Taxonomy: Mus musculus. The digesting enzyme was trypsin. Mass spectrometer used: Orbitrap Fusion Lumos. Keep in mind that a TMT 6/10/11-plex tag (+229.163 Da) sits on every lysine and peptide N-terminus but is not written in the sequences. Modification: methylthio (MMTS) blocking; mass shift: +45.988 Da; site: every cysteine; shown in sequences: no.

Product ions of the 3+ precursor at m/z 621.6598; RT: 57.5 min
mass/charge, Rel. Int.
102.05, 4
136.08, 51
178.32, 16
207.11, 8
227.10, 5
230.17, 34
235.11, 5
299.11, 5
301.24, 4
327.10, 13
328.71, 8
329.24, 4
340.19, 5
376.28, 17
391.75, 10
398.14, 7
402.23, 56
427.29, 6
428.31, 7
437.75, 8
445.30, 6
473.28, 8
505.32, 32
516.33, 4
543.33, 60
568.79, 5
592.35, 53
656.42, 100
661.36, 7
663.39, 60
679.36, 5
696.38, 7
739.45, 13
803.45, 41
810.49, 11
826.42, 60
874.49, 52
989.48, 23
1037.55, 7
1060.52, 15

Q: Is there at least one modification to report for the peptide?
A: Yes, specifically oxidation on M5 and dioxidation on M8.

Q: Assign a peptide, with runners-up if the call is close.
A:
#1 VVDLM(ox)AYM(diox)ASKE: probable

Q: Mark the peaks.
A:
* 102.05 = imm(E)
* 136.08 = imm(Y)
* 207.11 = internal AY-CO
* 230.17 = tag ion
* 235.11 = internal AY
* 299.11 = internal YM(diox)-CO
* 301.24 = a1
* 327.10 = internal YM(diox)
* 329.24 = b1
* 398.14 = internal AYM(diox)
* 427.29 = internal SK-H2O
* 428.31 = b2
* 445.30 = internal SK
* 505.32 = y2
* 516.33 = internal ASK
* 543.33 = b3
* 592.35 = y3
* 656.42 = b4
* 663.39 = y4
* 679.36 = internal M(diox)ASK
* 739.45 = b5-CH4SO
* 803.45 = b5
* 810.49 = b6-CH4SO
* 826.42 = y5
* 874.49 = b6
* 989.48 = y6
* 1037.55 = b7
* 1060.52 = y7

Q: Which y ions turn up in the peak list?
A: y2, y3, y4, y5, y6 and y7.